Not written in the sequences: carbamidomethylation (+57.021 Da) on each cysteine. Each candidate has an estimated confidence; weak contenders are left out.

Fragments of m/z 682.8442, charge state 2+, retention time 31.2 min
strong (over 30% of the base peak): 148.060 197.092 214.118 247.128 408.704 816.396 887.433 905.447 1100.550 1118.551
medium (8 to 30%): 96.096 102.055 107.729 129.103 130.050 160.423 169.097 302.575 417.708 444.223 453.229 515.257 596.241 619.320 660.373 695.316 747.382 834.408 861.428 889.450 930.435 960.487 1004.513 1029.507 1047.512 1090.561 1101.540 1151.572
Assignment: VNPVLHGDGASAVE 99%
Mods: none
Chemical formula: C58H93N17O21
Monoisotopic mass: 1363.6732 Da
Cleavages seen: 7 of 13
Neutral mass: 1363.674 Da
Peak labels: [(102.055, "immonium E"), (130.050, "y1-H2O"), (148.060, "y1"), (197.092, "b2-NH3"), (214.118, "b2"), (247.128, "y2"), (515.257, "b11-H2O²⁺"), (619.320, "int. PVLHGD"), (660.373, "b6"), (889.450, "b9"), (960.487, "b10"), (1029.507, "b11-H2O"), (1047.512, "b11"), (1090.561, "a12"), (1100.550, "b12-H2O"), (1101.540, "b12-NH3"), (1118.551, "b12"), (1151.572, "y12")]

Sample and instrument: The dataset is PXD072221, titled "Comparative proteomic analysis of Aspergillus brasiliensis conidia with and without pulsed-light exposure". The sample analysed here came from Aspergillus brasiliensis CBS 101740. The sample: strain: CBS 101740; material: conidia; treatment: untreated control; dose: 0 J/cm2. The digestion used trypsin. Acquisition was done on Q Exactive HF.